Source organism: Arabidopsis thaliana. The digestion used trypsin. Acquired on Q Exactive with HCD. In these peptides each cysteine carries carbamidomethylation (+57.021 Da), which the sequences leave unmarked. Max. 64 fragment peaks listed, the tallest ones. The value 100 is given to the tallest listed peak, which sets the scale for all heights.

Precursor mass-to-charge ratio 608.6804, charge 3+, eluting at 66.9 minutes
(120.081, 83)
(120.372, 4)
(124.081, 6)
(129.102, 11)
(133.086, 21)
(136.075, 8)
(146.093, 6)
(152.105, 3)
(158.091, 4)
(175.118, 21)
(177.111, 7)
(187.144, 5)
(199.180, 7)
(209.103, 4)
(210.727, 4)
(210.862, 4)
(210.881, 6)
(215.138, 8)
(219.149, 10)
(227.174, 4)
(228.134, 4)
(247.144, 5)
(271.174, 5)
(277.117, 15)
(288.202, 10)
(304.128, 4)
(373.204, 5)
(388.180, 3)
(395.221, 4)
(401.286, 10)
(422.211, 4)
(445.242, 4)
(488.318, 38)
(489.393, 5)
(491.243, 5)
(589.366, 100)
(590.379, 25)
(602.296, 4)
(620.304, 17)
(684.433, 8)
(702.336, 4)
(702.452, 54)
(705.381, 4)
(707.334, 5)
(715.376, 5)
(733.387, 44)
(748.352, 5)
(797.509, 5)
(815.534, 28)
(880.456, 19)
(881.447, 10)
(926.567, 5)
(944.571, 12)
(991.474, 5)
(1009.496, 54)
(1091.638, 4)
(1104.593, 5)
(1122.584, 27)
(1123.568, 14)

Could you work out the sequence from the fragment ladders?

The neutral mass calculated from the precursor m/z 608.6804 and charge 3+ is 1823.019 Da.

y fragments, read from the C-terminus, starting with one water and one proton (19.018):
y1 175.118: +156.100 = R
y2 288.202: +113.084 = L/I
y3 401.286: +113.084 = L/I
y4 488.318: +87.032 = S
y5 589.366: +101.048 = T
y6 702.452: +113.086 = L/I
y7 815.534: +113.082 = L/I
y8 944.571: +129.037 = E
y9 1091.638: +147.067 = F
Delta mass, final y ion to intact peptide (MH+): 732.39 = an unread stretch

b-ion series, N-terminus onward, starting at 1.007 (a proton):
b ion 620.304: +619.297 = an unread stretch
b ion 733.387: +113.083 = L/I
b ion 880.456: +147.069 = F
b ion 1009.496: +129.040 = E
b ion 1122.584: +113.088 = L/I

Putting the steps together: {619.297}LFELLTSLLR. This is not a full sequence. Each L may be isoleucine.

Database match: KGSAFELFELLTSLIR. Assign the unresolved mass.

619.297 = KGSAFE (calculated 619.297)
The whole peptide comes to 1823.019 Da, against 1823.019 measured.

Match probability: 99%
Fragment matches: 120.081 = imm. F, 158.091 = y1-NH3, 175.118 = y1, 187.144 = internal LT-CO, 199.180 = internal LL-CO, 215.138 = internal LT, 227.174 = internal LL, 271.174 = y2-NH3, 277.117 = internal FE, 288.202 = y2, 401.286 = y3, 488.318 = y4, 589.366 = y5, 602.296 = b6-H2O, 620.304 = b6, 684.433 = y6-H2O, 702.452 = y6, 715.376 = b7-H2O, 733.387 = b7, 815.534 = y7, 880.456 = b8, 926.567 = y8-H2O, 944.571 = y8, 1009.496 = b9, 1091.638 = y9, 1122.584 = b10